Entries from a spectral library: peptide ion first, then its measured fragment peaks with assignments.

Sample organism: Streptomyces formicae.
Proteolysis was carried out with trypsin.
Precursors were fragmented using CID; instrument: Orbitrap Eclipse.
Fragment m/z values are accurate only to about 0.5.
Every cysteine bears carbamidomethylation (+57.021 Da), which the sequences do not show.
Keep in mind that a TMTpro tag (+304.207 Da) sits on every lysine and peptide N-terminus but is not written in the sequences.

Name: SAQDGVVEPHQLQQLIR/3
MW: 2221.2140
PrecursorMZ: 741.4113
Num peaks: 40
431.80 4
451.33 5
518.30 4 y8^2+
565.40 5
566.88 18 y9^2+
567.42 5
586.86 4
622.45 7
657.46 4 y5
679.79 4
680.91 7 y11^2+
691.38 7
691.96 5
700.40 18
701.01 5
705.76 7
706.36 100 b4
707.43 4 b4 M+1
715.21 5
723.30 7
723.95 9
726.85 5 b11^2+
729.80 4
732.37 4
758.94 4 y13^2+
763.40 6 b5
770.55 5 y6
776.36 4
776.88 4
792.38 5
849.41 4
862.49 10 b6
898.58 7 y7
961.54 6 b7
1034.12 4
1090.60 16 b8
1091.57 6 b8 M+1
1132.69 14 y9
1133.65 6 y9 M+1
1261.73 4 y10
Conf.: confident, 99%

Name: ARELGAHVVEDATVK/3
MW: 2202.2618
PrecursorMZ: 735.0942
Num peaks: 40
451.34 74 y1
452.35 22 y1 M+1
520.27 56 b7^2+
520.79 23
550.39 50 y2
569.87 55 b8^2+
570.37 43
619.43 48 b9^2+
619.92 34
651.41 50 y3
678.25 50
682.98 26
683.92 29
684.38 54 b10^2+
700.51 22
717.15 18
717.62 20
722.56 35 y4
723.51 36
741.90 39 b11^2+
776.92 28
777.41 73 b12^2+
777.95 19
818.43 20 b13-H2O^2+
818.97 37
827.47 28
827.93 39 b13^2+
837.56 28 y5
838.46 18 y5 M+1
867.97 23 b14-H2O^2+
868.43 46
876.91 20
877.42 32 b14^2+
966.49 21 y6
967.54 20
1016.09 23
1024.58 59
1025.09 100
1025.60 23
1065.65 24 y7
Conf.: confident, 99%